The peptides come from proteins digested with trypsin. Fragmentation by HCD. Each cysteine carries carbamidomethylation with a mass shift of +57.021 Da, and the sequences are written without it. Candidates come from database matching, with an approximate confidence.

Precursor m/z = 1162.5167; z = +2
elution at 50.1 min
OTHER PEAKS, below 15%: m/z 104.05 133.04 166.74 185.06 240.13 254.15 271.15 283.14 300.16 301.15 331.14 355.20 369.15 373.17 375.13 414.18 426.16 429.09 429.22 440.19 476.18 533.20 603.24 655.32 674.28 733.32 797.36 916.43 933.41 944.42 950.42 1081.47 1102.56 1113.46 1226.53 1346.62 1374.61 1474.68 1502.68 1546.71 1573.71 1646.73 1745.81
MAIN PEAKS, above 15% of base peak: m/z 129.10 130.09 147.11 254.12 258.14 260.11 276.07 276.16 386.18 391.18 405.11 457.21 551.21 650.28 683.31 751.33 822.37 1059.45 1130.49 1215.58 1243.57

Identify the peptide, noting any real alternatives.
NRDAPEGGFDAIMQATVCDEK - almost certain

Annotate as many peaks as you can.
* 104.05 = immonium M
* 129.10 = y1-H2O
* 130.09 = y1-NH3
* 133.04 = immonium C(cam)
* 147.11 = y1
* 254.12 = b2-NH3
* 258.14 = y2-H2O
* 260.11 = int MQ
* 271.15 = b2
* 276.07 = int CD
* 276.16 = y2
* 283.14 = int QAT-H2O
* 300.16 = int DAI
* 301.15 = int QAT
* 331.14 = int MQA
* 369.15 = b3-NH3
* 373.17 = y3-H2O
* 375.13 = int VCD
* 386.18 = b3
* 391.18 = y3
* 405.11 = int CDE
* 429.22 = a4
* 440.19 = b4-NH3
* 457.21 = b4
* 476.18 = int TVCD
* 533.20 = y4-H2O
* 551.21 = y4
* 603.24 = int PEGGFD
* 650.28 = y5
* 655.32 = a6
* 683.31 = b6
* 733.32 = y6-H2O
* 751.33 = y6
* 797.36 = b8
* 822.37 = y7
* 933.41 = y8-NH3
* 944.42 = b9
* 950.42 = y8
* 1059.45 = b10
* 1081.47 = y9
* 1113.46 = b11-NH3
* 1130.49 = b11
* 1215.58 = a12
* 1243.57 = b12
* 1346.62 = a13
* 1374.61 = b13
* 1474.68 = a14
* 1502.68 = b14
* 1573.71 = b15

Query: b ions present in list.
b2, b3, b4, b6, b8, b9, b10, b11, b12, b13, b14 and b15.

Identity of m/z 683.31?
Assignment for m/z 683.31: b6, i.e. the first 6 residues (NRDAPE), charge 1+.